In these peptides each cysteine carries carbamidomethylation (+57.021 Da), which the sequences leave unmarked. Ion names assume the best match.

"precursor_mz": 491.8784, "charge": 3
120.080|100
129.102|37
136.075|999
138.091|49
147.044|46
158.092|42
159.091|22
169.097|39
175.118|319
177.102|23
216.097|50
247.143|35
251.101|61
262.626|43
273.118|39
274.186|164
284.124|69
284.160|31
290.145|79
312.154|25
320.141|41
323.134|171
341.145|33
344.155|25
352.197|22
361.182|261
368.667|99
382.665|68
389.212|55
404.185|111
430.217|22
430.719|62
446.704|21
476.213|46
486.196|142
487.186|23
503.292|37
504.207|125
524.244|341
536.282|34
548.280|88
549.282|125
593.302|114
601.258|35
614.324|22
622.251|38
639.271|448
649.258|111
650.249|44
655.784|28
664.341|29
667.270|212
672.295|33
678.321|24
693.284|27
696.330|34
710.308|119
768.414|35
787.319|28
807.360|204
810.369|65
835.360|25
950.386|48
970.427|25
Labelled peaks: 175.118 y1 +R, 290.145 y2 +D, 361.182 y3 +A, 524.244 y4 +Y, 262.626 y4 2+, 639.271 y5 +D, 320.141 y5 2+, 710.308 y6 +A, 807.360 y7 +P, 404.185 y7 2+, 970.427 y8 +Y, 655.784 y11 2+ +N(-nh3)DK, 504.207 b4, 667.270 b5 +Y, 382.665 b6 2+ +P, 835.360 b7 +A, 950.386 b8 +D, 158.092 y1-NH3, 273.118 y2-NH3, 344.155 y3-NH3, 693.284 y6-NH3, 487.186 b4-NH3, 649.258 b5-H2O, 650.249 b5-NH3, 476.213 a4, 169.097 internal PA, 284.124 internal PAD, 341.145 internal N(-nh3)DK, 136.075 Y immonium
What it could be:
  YN(-nh3)DKYPADYADR (medium, 70%)

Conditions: The biological source of the sample is Nitrososphaera viennensis EN76. The sample: strain: EN76; material: membrane protein complex (ammonia monooxygenase band); treatment: DSSO cross-linking; medium: freshwater medium with ammonium chloride and pyruvate, continuous culture; extract: DDM membrane extract, BN-PAGE band 7. Protein cleavage by trypsin. Spectra from Q Exactive HF, fragmentation method HCD.